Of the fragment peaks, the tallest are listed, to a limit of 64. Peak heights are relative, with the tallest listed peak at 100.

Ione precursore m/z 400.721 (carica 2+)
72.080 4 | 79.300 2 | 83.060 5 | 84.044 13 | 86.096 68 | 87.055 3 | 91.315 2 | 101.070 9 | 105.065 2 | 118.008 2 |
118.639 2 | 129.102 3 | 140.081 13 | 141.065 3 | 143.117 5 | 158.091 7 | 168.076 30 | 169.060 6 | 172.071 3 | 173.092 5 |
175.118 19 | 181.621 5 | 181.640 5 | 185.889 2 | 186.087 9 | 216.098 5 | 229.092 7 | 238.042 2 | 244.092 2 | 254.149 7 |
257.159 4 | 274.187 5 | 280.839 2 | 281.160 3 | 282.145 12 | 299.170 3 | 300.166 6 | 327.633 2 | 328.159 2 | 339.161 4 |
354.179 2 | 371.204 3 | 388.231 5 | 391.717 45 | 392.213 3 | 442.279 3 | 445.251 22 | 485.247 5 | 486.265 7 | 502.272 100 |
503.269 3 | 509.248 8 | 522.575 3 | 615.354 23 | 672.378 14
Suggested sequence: QGLGGNVR - near certain, 99%
Elemental formula: C32H57N13O11
Calculated mass: 799.4300 Da
Bonds covered: 7 of 7
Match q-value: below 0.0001
Measured neutral mass: 799.427 Da
Explained peaks: imm. V (72.080), imm. Q-NH3 (84.044), imm. L/I (86.096), imm. N (87.055), a1 (101.070), a2 (158.091), b2-H2O (168.076), b2-NH3 (169.060), int(GN) (172.071), y1 (175.118), b2 (186.087), int(GGN) (229.092), y2-NH3 (257.159), y2 (274.187), b3-H2O (281.160), b3-NH3 (282.145), b3 (299.170), int(GGNV) (328.159), b4-NH3 (339.161), y3-NH3 (371.204), y3 (388.231), p-H2O²⁺ (391.717), p-NH3²⁺ (392.213), y4 (445.251), y5-NH3 (485.247), y5 (502.272), b6-H2O (509.248), y6 (615.354), y7 (672.378)

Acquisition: The sample material stems from Arabidopsis thaliana. Sample conditions: genotype: DCS1 overexpression (YFP tag); treatment: immunoprecipitation bait DCS1 (YFP tag). The peptides result from digestion with trypsin. Mass spectrometer: Orbitrap Fusion. Fragmentation method: HCD.